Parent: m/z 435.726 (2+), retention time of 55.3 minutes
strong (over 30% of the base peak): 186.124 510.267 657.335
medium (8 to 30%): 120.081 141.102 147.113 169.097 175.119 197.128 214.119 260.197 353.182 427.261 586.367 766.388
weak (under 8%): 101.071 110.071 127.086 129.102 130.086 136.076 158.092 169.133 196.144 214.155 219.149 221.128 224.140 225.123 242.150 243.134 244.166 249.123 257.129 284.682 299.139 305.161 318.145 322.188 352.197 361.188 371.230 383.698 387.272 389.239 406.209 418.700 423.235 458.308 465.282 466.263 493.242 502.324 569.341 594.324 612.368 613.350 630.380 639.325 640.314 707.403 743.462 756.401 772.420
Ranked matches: {"NVFSTFR": "almost certain"}
Molecular formula: C40H59N11O11
Bond coverage: 6 of 6
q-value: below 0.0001
Protein match: Atlastin-3 (ATL3, Q6DD88)
Observed mass: 869.437 Da
Order not shown by the fragments: none
Peak identities:
imm F	120.081
y1-NH3	158.092
y1	175.119
a2	186.124
b2	214.119
TF-CO internal	221.128
TF internal	249.123
y2-NH3	305.161
y2	322.188
b3	361.188
y3-NH3	406.209
y3	423.235
y4-NH3	493.242
y4	510.267
y5-H2O	639.325
y5-NH3	640.314
y5	657.335
y6	756.401
Likely interfering peptide: QLQLELK, charge 2, m/z 436.27; its peaks: y1 147.113, b2 242.150, y2 260.197, y3 389.239, y4 502.324, y5 630.380, y6 743.462

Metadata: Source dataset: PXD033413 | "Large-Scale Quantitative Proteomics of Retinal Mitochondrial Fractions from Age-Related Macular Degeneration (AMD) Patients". Derived from Homo sapiens. Experimental condition: material: retinal pigment epithelium, organelle-enriched fraction; clinical group: no AMD (Minnesota Grading System stage 1). Proteins were digested with trypsin. Spectrometer: Orbitrap Fusion Lumos.